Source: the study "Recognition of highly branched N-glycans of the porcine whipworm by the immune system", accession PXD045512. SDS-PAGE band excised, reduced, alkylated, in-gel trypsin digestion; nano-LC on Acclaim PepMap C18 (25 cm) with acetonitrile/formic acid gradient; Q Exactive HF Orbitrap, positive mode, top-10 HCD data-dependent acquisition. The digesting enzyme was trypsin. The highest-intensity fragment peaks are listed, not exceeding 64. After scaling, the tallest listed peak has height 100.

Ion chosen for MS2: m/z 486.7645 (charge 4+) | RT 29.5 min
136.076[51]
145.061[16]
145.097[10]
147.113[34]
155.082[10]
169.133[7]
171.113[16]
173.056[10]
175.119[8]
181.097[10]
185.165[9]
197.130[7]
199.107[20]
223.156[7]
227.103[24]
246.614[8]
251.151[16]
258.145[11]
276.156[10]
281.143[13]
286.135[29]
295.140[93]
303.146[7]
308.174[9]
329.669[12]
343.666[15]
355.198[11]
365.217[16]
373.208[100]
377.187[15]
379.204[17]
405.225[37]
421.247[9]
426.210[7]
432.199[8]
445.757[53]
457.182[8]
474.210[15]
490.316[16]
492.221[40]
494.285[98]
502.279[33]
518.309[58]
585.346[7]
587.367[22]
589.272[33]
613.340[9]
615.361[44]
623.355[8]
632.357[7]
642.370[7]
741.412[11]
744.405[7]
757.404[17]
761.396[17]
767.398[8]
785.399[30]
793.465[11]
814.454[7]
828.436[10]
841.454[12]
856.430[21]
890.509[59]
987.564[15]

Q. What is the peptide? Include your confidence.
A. DGYRPPVATPPGIHIPEK [0.99]

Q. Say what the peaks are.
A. 373.21 = y3; 494.29 = y9 2+; 295.14 = b5 2+; 890.51 = y8; 518.31 = int PGIHI; 445.76 = y8 2+; 136.08 = immonium Y; 615.36 = int PPGIHI; 492.22 = b4; 405.23 = int PGIH; 147.11 = y1; 502.28 = int PPGIH; 589.27 = b5; 785.40 = b7; 286.14 = b5-H2O 2+; 227.10 = int PE; 856.43 = b8; 199.11 = int TP; 757.40 = a7; 365.22 = int PPVA; 145.06 = a2; 171.11 = int VA; 251.15 = int IH; 474.21 = b4-H2O; 343.67 = b6 2+; 987.56 = y9; 355.20 = y3-H2O; 258.15 = y2-H2O; 828.44 = a8; 173.06 = b2; 181.10 = int TP-H2O; 276.16 = y2; 155.08 = int PG; 308.17 = int GIH; 623.36 = y5; 246.61 = b4 2+; 223.16 = int IH-CO; 197.13 = int PV; 169.13 = int PV-CO

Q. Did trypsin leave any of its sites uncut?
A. No missed cleavages.

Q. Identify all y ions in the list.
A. y1, y2, y3, y5, y8 and y9.